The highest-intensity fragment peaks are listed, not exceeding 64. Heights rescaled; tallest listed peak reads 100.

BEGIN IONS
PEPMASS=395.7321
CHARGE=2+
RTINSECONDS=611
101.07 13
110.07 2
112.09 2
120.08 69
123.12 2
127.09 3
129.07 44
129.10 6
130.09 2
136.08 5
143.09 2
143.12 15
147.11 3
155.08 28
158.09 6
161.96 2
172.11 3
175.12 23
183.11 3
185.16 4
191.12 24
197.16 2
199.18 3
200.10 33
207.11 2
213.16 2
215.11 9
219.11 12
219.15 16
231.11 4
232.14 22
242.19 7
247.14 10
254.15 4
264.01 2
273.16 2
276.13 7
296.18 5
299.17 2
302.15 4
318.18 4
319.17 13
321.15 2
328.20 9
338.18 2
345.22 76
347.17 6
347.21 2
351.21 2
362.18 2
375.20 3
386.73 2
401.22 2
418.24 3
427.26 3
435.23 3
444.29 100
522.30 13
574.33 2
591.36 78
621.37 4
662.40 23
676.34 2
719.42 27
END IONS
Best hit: AGAFVLGR, confident
Mods: none
Chemical formula: C36H59N11O9
Monoisotopic mass: 789.4497 Da
Error: -0.1 ppm
Backbone bonds with an ion: 7 of 7
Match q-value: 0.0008
Order not fixed by the main ion series: none
Fragment matches: 175.12 -> y1 | 232.14 -> y2 | 345.22 -> y3 | 444.29 -> y4 | 591.36 -> y5 | 296.18 -> y5^2 | 662.40 -> y6 | 719.42 -> y7 | 129.07 -> b2 | 200.10 -> b3 | 347.17 -> b4 | 158.09 -> y1-NH3 | 215.11 -> y2-NH3 | 328.20 -> y3-NH3 | 427.26 -> y4-NH3 | 574.33 -> y5-NH3 | 101.07 -> a2 | 172.11 -> a3 | 319.17 -> a4 | 386.73 -> precursor-H2O^2 | 185.16 -> internal VL-CO | 191.12 -> internal AF-CO | 213.16 -> internal VL | 219.11 -> internal AF | 219.15 -> internal FV-CO | 247.14 -> internal FV | 276.13 -> internal GAF | 318.18 -> internal AFV | 375.20 -> internal GAFV | 112.09 -> immonium R-NH3 | 120.08 -> immonium F

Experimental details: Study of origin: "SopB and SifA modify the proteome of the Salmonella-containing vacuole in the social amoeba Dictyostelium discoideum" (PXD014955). Species listed for the study: Dictyostelium discoideum and Salmonella enterica subsp. enterica serovar Typhimurium str. 14028S. Proteolytic enzyme: trypsin. The spectra come from Q Exactive, and fragmentation was by HCD.